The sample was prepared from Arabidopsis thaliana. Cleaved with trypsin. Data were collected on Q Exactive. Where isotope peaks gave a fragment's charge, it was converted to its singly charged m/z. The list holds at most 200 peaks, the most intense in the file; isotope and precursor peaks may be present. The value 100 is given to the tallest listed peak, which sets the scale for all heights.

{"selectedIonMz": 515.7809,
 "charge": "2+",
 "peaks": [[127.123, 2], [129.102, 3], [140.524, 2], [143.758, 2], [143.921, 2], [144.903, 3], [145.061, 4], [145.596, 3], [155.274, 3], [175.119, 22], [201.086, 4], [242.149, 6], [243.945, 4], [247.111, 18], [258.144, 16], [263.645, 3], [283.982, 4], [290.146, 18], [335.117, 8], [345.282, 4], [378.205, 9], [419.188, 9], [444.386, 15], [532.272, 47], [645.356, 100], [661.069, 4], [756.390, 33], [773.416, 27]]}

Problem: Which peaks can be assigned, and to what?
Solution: y1 = 175.119, y2 = 290.146, y3 = 419.188, y4 = 532.272, y5 = 645.356, y6 = 773.416, b2 = 145.061, b3 = 258.144, y6-NH3 = 756.390, y6-H2O^2 = 378.205, int. LQ = 242.149

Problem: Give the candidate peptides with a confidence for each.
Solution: SGLQLLEDR
Estimated confidence: confident, 99%

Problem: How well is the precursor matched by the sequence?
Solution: Theoretical m/z = 515.7800, thus error = +1.7 ppm.

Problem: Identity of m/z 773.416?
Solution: The peak at m/z 773.416 is the ion y6, which here means the last 6 residues (QLLEDR), charge 1+.

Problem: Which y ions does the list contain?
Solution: y1, y2, y3, y4, y5 and y6.

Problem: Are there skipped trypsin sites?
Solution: None present.